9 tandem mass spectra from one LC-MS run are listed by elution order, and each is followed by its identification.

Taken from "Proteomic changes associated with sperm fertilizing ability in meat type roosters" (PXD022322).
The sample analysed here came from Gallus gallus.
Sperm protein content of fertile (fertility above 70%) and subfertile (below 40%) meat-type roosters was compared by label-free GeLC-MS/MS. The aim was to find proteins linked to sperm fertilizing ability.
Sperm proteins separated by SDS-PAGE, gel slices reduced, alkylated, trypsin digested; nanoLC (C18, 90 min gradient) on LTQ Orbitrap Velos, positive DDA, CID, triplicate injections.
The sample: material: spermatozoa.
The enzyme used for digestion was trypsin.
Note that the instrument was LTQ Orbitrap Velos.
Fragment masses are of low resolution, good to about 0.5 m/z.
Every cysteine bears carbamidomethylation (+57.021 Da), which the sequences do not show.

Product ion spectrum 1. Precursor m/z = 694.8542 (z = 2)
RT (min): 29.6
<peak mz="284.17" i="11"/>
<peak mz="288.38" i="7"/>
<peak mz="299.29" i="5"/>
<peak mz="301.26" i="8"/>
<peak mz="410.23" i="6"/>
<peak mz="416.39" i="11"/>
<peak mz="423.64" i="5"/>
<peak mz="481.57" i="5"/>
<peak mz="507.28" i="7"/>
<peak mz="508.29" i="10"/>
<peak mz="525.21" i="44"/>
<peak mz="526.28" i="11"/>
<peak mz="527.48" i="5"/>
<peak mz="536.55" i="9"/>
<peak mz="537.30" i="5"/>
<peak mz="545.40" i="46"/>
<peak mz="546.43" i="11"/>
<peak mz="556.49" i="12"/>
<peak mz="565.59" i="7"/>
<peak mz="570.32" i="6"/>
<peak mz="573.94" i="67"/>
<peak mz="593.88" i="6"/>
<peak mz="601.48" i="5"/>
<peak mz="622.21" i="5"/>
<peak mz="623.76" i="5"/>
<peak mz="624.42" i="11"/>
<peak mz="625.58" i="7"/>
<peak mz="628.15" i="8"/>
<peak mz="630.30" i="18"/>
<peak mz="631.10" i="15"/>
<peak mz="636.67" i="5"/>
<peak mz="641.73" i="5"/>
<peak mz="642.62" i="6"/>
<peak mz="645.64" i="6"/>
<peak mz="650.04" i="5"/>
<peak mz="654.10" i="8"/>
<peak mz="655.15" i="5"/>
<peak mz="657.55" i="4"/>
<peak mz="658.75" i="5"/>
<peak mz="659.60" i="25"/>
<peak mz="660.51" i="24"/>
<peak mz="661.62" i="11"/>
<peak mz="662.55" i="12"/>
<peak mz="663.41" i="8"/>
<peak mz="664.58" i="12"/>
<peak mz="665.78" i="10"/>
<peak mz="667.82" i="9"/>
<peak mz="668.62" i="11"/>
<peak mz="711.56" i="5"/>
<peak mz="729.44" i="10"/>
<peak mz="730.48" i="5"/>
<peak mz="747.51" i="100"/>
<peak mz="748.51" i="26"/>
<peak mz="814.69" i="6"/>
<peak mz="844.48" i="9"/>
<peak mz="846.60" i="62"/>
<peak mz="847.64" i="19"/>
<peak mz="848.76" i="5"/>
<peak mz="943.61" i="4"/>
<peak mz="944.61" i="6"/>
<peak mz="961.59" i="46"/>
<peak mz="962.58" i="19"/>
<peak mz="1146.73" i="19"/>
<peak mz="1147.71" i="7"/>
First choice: ELGQDVSDEKLR
Assignment confidence: very strong, 99%
Monoisotopic mass: 1387.6943 Da
Explained intensity: 64%
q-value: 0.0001
Residues the ladder does not order: E1-L2, G3-Q4, L11-R12
Fragment matches:
y6 747.51
y10 2+ 573.94
y7 846.60
y8 961.59
y4 545.40
b5-H2O 525.21
y6 13C 748.51
y5 660.51
y7 13C 847.64
y10 1146.73
y8 13C 962.58
y5 13C 661.62
y4 13C 546.43
b6-H2O 624.42
y3 416.39
b7 729.44
b8 844.48
y9-H2O 2+ 536.55
y10 13C 1147.71
y2 288.38
b4-H2O 410.23
y8-NH3 944.61
b7-H2O 711.56
y8-H2O 943.61

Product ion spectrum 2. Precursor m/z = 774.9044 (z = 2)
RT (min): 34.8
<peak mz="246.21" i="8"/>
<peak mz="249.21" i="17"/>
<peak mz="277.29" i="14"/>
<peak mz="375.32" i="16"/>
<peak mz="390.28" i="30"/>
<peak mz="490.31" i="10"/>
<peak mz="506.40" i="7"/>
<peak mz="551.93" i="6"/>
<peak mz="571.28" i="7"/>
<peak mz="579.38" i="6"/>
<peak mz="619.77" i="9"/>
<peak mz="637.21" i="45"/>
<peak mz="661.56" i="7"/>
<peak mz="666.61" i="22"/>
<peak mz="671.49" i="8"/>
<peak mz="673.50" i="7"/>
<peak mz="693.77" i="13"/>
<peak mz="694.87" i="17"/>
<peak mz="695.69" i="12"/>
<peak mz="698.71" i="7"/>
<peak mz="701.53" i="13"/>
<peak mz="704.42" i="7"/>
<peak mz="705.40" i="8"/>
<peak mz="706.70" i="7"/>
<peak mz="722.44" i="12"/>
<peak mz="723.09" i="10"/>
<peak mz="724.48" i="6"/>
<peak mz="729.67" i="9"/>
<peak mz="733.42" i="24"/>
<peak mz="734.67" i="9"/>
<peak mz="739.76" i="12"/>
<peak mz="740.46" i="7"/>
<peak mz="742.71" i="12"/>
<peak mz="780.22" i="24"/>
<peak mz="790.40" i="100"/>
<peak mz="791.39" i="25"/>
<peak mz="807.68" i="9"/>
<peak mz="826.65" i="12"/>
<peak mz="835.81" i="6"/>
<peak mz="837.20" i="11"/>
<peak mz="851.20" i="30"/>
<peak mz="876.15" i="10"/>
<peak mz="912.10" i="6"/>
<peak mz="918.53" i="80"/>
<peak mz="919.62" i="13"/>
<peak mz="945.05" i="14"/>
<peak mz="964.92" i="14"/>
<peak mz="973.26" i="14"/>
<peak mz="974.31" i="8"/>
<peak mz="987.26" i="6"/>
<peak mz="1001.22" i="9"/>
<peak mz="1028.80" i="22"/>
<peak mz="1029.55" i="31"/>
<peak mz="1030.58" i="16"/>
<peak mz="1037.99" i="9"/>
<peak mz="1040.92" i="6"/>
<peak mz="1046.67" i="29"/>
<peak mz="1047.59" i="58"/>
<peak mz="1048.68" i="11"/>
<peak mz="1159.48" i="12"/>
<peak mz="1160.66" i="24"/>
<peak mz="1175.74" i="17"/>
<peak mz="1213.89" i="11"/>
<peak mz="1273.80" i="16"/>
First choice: YLLIQKGNEDEAR
Assignment confidence: very strong, 99%
Monoisotopic mass: 1547.7944 Da
Explained intensity: 44%
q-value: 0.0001
Residues the ladder does not order: Y1-L2, N8-E9, A12-R13
Fragment matches:
y7 790.40
y8 918.53
y11 2+ 637.21
y9-NH3 1029.55
b3 390.28
y9 1046.67
y7 13C 791.39
y6 733.42
a2 249.21
y9-NH3 13C 1030.58
y3 375.32
b2 277.29
y8 13C 919.62
y4 490.31
y2 246.21
y10-H2O 2+ 571.28

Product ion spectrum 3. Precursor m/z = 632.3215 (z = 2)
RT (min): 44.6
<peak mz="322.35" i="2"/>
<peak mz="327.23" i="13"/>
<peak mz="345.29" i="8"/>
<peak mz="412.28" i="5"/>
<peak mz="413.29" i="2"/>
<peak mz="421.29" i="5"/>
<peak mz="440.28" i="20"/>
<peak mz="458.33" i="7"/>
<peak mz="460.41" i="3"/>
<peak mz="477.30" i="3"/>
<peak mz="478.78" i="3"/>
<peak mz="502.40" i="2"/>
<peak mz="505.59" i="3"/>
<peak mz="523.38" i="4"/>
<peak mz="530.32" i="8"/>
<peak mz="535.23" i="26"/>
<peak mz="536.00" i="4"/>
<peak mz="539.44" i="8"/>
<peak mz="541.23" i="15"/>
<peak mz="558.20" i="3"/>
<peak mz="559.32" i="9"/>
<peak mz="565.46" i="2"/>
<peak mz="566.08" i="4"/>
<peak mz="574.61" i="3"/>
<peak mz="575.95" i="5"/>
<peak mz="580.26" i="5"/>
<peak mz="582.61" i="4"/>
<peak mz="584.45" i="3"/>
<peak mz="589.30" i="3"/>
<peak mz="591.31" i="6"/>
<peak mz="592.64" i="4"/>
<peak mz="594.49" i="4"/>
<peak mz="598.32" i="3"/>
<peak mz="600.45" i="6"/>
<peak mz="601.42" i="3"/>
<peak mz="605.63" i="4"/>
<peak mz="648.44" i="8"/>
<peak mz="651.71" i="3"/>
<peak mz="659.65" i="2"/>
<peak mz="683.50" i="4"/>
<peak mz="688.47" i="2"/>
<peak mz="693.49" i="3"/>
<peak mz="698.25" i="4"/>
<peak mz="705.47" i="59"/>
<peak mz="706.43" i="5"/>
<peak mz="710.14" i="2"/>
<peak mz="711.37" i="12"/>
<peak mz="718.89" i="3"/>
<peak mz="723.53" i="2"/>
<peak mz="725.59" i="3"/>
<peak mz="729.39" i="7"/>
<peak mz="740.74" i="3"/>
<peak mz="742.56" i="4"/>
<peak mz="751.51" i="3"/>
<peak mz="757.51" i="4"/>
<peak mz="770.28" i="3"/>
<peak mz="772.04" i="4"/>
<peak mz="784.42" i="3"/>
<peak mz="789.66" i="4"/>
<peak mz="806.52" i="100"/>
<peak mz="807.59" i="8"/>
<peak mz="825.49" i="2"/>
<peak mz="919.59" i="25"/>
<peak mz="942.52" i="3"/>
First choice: DAGTITGLNVM[Oxidation]R
Assignment confidence: very strong, 99%
Monoisotopic mass: 1262.6289 Da
Explained intensity: 68%
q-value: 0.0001
Residues the ladder does not order: D1-T4, M11-R12
Fragment matches:
y7 806.52
y6 705.47
y4 535.23
y8 919.59
b5-H2O 440.28
b6-H2O 541.23
b4-H2O 327.23
b8-H2O 711.37
b6 559.32
b4 345.29
y5 648.44
y7 13C 807.59
b8 729.39
b5 458.33
y3 421.29
y6 13C 706.43
b7-H2O 598.32
b10 942.52
y2 322.35
b9-H2O 825.49
y6-NH3 688.47

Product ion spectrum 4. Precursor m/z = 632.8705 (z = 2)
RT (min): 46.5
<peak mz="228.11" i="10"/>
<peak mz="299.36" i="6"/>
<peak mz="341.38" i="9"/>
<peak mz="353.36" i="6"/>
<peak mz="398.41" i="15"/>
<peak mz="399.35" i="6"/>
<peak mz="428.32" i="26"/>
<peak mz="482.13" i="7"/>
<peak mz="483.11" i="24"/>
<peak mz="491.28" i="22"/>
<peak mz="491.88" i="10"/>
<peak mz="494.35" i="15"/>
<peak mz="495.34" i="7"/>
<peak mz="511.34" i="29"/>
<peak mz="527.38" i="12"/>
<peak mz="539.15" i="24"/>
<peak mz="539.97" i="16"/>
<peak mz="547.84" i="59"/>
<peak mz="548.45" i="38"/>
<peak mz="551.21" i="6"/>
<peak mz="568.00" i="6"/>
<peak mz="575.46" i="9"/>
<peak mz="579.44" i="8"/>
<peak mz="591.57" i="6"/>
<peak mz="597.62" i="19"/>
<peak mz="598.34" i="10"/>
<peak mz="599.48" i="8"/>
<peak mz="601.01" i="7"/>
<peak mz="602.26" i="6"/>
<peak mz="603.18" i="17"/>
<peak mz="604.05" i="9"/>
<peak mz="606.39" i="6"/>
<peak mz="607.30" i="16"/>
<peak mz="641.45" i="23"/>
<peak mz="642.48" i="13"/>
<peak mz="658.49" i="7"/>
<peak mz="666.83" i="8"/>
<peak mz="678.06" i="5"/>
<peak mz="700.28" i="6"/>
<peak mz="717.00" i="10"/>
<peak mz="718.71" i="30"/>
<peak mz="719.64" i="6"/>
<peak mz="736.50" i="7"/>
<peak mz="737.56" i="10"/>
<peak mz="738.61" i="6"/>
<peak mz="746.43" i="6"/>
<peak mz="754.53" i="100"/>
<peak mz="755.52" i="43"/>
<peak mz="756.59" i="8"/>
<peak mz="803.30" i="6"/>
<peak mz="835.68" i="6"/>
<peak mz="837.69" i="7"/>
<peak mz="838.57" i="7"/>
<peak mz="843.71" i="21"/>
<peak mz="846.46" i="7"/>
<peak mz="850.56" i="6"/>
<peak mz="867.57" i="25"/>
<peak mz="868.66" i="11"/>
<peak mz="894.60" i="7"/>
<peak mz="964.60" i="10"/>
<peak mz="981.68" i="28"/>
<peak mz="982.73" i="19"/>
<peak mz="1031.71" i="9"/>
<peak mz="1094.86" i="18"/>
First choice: AVINILNVGHSK
Assignment confidence: very strong, 99%
Monoisotopic mass: 1263.7299 Da
Explained intensity: 57%
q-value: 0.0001
Residues the ladder does not order: S11-K12
Fragment matches:
y7 754.53
y10 2+ 547.84
y7 13C 755.52
b5 511.34
y9 981.68
y4 428.32
y8 867.57
y6 641.45
y9 2+ 491.28
y11 2+ 597.62
y9 13C 982.73
y10 1094.86
b4 398.41
b5-NH3 494.35
y6 13C 642.48
y5 527.38
y8 13C 868.66
y7-NH3 737.56
y9-NH3 964.60
b10 1031.71
b8 837.69
y7-H2O 736.50
b9 894.60
y3-H2O 353.36
y8-NH3 850.56

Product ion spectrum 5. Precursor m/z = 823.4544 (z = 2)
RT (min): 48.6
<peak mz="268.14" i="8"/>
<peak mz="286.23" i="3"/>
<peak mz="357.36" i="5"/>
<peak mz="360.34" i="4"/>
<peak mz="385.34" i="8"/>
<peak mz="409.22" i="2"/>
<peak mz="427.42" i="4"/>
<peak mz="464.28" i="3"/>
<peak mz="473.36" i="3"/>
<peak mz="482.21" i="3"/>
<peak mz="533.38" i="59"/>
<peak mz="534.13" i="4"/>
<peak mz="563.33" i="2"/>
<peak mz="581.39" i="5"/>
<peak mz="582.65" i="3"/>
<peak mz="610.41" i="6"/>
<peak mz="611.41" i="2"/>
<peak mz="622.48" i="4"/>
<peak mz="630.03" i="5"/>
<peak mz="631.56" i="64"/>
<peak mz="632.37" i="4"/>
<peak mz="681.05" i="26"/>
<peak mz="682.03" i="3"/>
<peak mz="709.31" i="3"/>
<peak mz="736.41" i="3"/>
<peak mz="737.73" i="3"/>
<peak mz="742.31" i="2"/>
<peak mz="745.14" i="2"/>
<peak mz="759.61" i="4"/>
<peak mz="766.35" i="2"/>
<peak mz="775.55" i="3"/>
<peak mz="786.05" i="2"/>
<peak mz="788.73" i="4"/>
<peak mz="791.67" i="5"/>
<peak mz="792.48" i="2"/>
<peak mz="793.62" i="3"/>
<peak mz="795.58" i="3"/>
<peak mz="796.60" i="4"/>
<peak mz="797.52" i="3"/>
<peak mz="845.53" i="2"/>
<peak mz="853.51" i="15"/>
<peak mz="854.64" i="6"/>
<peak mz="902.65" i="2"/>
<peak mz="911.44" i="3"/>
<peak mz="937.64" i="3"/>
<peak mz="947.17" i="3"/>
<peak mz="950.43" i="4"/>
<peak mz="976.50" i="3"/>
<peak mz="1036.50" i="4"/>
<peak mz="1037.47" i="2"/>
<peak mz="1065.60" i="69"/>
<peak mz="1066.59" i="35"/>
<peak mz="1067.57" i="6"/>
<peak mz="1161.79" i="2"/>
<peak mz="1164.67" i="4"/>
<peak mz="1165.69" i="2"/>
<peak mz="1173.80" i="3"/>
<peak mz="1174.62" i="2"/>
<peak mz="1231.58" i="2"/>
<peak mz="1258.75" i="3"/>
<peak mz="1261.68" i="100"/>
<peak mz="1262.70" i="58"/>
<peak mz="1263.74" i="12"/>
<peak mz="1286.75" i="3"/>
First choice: ATIVPVPDGSVHIGQR
Assignment confidence: very strong, 99%
Monoisotopic mass: 1644.8948 Da
Explained intensity: 82%
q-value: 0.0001
Residues the ladder does not order: A1-I3, P7-D8, G14-R16
Fragment matches:
y12 1261.68
y10 1065.60
y12 2+ 631.56
y10 2+ 533.38
y12 13C 1262.70
y10 13C 1066.59
y13 2+ 681.05
y8 853.51
b3-H2O 268.14
b4 385.34
y8 13C 854.64
y5 610.41
b6 581.39
a4 357.36
y11 1164.67
y3 360.34
y8 2+ 427.42
y7 796.60
y9-H2O 950.43
y4 473.36
b8 793.62
y6 709.31
b5-H2O 464.28
b13 1286.75
b10 937.64
b8-H2O 775.55
a13 1258.75
b12 1173.80
y11 13C 1165.69
b6-H2O 563.33
b12 13C 1174.62
y5 13C 611.41

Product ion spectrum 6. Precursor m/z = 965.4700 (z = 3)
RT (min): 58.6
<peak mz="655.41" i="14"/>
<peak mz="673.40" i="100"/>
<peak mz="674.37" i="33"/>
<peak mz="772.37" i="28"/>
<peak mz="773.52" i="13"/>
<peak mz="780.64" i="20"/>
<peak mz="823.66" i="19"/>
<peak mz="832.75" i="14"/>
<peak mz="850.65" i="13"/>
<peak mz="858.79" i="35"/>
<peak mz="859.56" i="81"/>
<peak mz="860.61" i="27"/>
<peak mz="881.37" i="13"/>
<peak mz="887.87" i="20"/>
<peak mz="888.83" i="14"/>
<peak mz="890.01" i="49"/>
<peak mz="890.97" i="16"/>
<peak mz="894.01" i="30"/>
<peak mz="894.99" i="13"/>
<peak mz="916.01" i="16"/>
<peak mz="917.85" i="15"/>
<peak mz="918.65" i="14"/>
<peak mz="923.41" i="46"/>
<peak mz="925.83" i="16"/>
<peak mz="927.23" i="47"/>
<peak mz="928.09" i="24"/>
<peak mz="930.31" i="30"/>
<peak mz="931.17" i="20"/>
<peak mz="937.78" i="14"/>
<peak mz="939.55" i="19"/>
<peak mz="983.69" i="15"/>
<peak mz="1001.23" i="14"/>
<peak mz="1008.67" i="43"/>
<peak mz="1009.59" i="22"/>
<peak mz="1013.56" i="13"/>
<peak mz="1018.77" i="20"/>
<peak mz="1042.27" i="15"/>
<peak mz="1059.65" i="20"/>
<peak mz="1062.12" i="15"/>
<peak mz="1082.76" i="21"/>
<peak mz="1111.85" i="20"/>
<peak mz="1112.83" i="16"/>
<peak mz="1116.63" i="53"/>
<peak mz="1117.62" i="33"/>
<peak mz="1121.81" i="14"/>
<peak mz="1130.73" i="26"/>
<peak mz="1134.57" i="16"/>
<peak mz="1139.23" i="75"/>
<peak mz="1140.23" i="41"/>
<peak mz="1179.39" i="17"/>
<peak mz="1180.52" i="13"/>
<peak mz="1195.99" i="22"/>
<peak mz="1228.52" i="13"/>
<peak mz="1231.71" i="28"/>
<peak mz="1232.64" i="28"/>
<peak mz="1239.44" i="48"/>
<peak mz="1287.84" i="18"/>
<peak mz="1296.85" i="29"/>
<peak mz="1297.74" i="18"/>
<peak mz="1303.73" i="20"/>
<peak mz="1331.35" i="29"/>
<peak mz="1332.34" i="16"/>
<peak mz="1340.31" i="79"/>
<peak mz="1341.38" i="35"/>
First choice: NTSDSINFYHGVEKADGTVSVPATWAK
Assignment confidence: very strong, 99%
Monoisotopic mass: 2893.3883 Da
Explained intensity: 59%
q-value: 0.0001
Residues the ladder does not order: N1-T2, S5-I6, N7-F8, G11-V12, E13-A15, T18-V19, P22-K27
Fragment matches:
y6 673.40
y8 859.56
y25 2+ 1340.31
y21 2+ 1139.23
y11 1116.63
b16 2+ 890.01
y23 2+ 1239.44
y18 2+ 927.23
y19 2+ 1008.67
y17 2+ 858.79
y6 13C 674.37
y11 13C 1117.62
y25 3+ 894.01
y24 2+ 1296.85
y12 1231.71
y7 772.37
y8 13C 860.61
y22 2+ or b23 2+ 1195.99
b21 2+ 1111.85
y15 2+ 780.64
b19 2+ 1018.77
y10 1059.65
b10 1179.39
b20 2+ 1062.12
b15 2+ 832.75
y6-H2O 655.41
b10 13C 1180.52
y7 13C 773.52

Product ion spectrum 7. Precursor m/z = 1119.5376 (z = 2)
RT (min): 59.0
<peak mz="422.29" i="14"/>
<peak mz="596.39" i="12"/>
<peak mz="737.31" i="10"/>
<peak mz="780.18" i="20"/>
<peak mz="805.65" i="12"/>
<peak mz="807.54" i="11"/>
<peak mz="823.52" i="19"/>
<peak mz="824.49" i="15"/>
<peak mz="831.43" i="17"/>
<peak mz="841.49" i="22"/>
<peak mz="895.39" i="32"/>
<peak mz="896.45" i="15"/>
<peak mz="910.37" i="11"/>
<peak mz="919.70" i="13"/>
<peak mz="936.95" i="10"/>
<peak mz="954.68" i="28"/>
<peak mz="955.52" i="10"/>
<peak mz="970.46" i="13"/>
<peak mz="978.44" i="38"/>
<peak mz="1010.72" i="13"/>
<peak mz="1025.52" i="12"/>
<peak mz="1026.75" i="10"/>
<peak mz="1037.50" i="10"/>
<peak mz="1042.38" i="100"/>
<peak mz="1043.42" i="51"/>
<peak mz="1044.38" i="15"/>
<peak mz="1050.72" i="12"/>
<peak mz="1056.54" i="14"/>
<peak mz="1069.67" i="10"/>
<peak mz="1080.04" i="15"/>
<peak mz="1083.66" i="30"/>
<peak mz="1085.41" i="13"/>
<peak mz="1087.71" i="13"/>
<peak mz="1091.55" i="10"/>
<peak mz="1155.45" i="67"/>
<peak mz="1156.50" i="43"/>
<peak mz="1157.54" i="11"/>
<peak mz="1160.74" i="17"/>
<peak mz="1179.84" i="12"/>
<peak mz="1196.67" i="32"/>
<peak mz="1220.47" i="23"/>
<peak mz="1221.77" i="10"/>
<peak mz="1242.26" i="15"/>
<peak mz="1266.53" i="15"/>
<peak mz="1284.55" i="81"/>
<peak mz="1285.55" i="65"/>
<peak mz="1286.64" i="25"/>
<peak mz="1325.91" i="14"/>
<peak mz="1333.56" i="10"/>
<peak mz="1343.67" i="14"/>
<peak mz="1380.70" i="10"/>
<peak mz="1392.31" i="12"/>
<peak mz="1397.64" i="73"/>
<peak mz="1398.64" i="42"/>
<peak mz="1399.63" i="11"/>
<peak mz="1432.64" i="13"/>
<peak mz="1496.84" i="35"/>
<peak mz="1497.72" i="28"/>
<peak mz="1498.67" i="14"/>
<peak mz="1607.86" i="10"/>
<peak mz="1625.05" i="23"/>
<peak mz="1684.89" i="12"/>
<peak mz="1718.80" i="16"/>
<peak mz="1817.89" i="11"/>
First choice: AVLTTQQVLEIM[Oxidation]DNEDGM[Oxidation]AK
Assignment confidence: strong, 90%
Monoisotopic mass: 2237.0556 Da
Explained intensity: 59%
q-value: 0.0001
Residues the ladder does not order: A1-Q7, D13-D16, G17-K20
Fragment matches:
y9 1042.38
y11 1284.55
y12 1397.64
y10 1155.45
y11 13C 1285.55
y9 13C 1043.42
y10 13C 1156.50
y12 13C 1398.64
y13 1496.84
y8 895.39
b11 1196.67
b10 1083.66
y13 13C 1497.72
b9 954.68
b8 841.49
b8-H2O 823.52
y8 13C 896.45
y11-H2O 1266.53
y4 422.29
b12 1343.67
b6-H2O 596.39
b15-NH3 1684.89
b9 13C 955.52

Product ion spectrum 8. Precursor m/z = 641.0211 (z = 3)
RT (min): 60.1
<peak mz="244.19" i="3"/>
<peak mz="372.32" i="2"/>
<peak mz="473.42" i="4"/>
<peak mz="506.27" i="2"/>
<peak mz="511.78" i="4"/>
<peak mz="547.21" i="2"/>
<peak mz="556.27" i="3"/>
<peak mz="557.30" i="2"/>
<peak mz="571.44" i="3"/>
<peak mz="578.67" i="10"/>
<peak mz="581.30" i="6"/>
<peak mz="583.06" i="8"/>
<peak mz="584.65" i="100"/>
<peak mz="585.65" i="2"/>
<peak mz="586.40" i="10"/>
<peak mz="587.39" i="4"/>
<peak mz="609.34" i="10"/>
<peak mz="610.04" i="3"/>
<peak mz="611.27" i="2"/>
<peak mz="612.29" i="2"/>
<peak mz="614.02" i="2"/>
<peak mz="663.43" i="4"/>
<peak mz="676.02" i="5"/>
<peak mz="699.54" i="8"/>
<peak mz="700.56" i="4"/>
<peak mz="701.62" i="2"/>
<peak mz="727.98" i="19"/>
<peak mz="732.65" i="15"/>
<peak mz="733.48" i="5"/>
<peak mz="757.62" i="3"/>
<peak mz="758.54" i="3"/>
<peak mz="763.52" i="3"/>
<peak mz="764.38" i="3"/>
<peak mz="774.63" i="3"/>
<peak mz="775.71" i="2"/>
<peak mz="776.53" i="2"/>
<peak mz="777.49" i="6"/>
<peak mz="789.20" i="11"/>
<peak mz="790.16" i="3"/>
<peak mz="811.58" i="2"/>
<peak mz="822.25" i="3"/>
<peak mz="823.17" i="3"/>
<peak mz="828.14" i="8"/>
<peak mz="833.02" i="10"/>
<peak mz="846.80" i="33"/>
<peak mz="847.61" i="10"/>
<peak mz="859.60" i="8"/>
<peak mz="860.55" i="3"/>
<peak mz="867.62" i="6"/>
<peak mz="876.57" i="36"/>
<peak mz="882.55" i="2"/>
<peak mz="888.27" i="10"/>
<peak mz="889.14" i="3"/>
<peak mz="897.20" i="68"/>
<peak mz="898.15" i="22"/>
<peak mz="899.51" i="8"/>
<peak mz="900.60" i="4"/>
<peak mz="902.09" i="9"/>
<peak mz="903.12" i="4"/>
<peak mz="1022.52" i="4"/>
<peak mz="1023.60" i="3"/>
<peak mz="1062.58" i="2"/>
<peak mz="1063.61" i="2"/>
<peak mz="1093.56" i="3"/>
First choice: KTDIIADAAYCILTKPK
Assignment confidence: very strong, 99%
Monoisotopic mass: 1920.0390 Da
Explained intensity: 41%
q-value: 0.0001
Residues the ladder does not order: A6-D7, P16-K17
Fragment matches:
y16 2+ 897.20
y15 2+ 846.80
y13 2+ 732.65
y14 2+ 789.20
y5 586.40
b16 2+ or y16-H2O 2+ 888.27
y7 859.60
y6 699.54
y10 2+ 583.06
b9 899.51
y12 2+ 676.02
y8 2+ 511.78
y8 1022.52
y5 13C 587.39
y4 473.42
b9 13C 900.60
y6 13C 700.56
y8 13C 1023.60
y9 1093.56
y7 13C 860.55
y2 244.19
b5 571.44
y3 372.32
b10 1062.58

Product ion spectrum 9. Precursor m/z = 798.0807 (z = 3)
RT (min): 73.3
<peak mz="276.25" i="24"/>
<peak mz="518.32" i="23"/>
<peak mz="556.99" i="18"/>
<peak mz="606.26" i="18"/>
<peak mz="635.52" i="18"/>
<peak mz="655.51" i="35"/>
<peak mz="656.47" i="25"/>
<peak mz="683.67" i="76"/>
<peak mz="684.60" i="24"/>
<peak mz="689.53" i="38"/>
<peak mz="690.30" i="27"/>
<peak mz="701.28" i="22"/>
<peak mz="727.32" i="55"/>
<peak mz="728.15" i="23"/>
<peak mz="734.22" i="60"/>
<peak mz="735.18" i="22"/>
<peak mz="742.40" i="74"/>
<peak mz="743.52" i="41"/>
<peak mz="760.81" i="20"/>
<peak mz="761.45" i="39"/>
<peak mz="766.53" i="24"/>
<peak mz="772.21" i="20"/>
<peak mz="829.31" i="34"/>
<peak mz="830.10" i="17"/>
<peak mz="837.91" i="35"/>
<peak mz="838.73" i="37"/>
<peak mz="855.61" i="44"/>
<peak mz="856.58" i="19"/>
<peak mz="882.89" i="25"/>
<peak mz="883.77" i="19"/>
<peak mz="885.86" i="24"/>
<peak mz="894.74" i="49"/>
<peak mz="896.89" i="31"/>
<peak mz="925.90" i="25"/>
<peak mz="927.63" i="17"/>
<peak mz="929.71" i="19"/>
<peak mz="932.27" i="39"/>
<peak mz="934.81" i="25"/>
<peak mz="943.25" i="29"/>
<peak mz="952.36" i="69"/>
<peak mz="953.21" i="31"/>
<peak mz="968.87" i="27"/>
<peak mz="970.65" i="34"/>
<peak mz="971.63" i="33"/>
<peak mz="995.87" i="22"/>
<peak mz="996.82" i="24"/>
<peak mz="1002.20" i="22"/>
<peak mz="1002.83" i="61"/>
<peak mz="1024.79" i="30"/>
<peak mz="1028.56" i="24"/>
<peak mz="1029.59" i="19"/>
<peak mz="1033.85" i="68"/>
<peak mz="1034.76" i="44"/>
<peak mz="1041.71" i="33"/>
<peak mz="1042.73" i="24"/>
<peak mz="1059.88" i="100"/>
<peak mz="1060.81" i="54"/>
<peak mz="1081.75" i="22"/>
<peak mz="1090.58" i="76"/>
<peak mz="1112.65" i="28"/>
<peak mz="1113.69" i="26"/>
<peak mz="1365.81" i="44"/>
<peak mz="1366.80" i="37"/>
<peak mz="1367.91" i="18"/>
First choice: KKEVAAALNTGQFPPSM[Oxidation]HFFR
Assignment confidence: strong, 90%
Monoisotopic mass: 2391.2158 Da
Explained intensity: 9%
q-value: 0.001
Residues the ladder does not order: K1-N9, Q12-M17, H18-R21
Fragment matches:
y11 2+ 683.67
y12 2+ 734.22
y10 2+ 655.51
y4 606.26